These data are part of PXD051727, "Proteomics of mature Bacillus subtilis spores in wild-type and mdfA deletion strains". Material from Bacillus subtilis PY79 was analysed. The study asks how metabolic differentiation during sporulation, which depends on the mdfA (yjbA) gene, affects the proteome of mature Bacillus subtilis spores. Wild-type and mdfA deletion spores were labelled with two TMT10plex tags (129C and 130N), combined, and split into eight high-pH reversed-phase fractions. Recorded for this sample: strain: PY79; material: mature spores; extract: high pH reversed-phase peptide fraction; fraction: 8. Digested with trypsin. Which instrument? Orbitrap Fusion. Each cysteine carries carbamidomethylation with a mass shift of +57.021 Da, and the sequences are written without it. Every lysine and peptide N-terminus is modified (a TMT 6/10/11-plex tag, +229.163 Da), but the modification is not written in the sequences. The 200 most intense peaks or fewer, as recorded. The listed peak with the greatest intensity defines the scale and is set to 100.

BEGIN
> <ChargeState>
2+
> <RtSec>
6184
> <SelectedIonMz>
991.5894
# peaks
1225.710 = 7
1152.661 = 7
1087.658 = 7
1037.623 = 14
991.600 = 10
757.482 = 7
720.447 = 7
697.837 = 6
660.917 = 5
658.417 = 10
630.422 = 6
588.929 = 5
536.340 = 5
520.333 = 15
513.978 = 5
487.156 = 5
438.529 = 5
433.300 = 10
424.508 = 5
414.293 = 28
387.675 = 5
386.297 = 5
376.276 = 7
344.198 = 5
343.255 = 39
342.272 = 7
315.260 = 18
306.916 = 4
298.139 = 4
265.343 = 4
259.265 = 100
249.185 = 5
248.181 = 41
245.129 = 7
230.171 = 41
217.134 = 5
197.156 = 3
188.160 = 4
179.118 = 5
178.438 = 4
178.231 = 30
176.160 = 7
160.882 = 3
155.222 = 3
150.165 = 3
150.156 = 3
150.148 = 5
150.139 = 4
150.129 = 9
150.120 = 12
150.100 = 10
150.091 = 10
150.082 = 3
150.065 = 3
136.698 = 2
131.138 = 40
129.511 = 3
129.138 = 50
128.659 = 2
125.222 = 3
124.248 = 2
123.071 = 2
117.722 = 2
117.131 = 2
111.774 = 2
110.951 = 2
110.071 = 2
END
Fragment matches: 376.28 y1+; 433.30 y2+; 520.33 y3+; 720.45 y5+; 1037.62 y8+; 1225.71 y10+; 343.26 b1+; 414.29 b2+; 658.42 b4+; 757.48 b5+; 315.26 a1+; 386.30 a2+; 630.42 a4+; 991.60 parent++; 344.20 internal PFV; 230.17 intact tag; 129.14 reporter; 131.14 reporter
Top hit: IAPFVSTGLFSLSGK
Match confidence: 99%
Mods: only the fixed ones
Elemental formula: C88[13C]8H154N18[15N]2O24
Precursor error: -0.6 ppm
Explained intensity: 45%
Bonds covered: 9 of 14
Protein match: Coproporphyrinogen III oxidase (cgoX, P32397)
Measured neutral mass: 1981.164 Da
Stretches of unproven order: P3-F4, S6-T7, G8-F10, S11-L12